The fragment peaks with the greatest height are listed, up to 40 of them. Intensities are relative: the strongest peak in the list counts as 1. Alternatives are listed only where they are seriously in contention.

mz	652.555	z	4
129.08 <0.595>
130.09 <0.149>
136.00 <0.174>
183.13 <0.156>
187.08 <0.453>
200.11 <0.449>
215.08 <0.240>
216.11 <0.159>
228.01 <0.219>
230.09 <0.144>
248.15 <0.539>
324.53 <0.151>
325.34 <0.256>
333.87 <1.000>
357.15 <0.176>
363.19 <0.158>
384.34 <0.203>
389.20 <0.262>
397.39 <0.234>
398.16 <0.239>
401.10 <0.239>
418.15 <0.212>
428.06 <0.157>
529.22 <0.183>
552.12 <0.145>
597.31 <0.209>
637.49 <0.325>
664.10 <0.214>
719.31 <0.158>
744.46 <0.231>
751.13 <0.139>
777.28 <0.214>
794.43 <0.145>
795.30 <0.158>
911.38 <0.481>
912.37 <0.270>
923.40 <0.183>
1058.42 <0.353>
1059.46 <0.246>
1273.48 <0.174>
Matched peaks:
y1-H2O 129.08
y2 248.15
y8 911.38
y9 1058.42
y11 2+ 637.49
y8 isotope 912.37
y9 isotope 1059.46
b9-H3PO4 2+ 398.16
y13 2+ 744.46
b7-H3PO4 597.31
y6 2+ 384.34
b10-H3PO4 923.40
y11 1273.48
b9-H3PO4 795.30
y3 363.19
y2-H2O 230.09
Match: KLGGDGS[Phospho]PTQVDVSQFGSFKEDTK (very likely, 90%) / KLGGDGSPT[Phospho]QVDVSQFGSFKEDTK (long shot, 5%)
Molecular formula: C109H172N29O43P | Bonds covered: 7 of 23

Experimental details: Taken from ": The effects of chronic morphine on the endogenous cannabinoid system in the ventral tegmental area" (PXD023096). The sample under study is from Rattus norvegicus. Sample details: strain: Sprague Dawley; material: ventral tegmental area tissue; extract: RIPA lysate, SDS-PAGE in-gel trypsin digest. Acquisition was done on Orbitrap Fusion Lumos. MS2 resolution: low (0.5 m/z tolerance).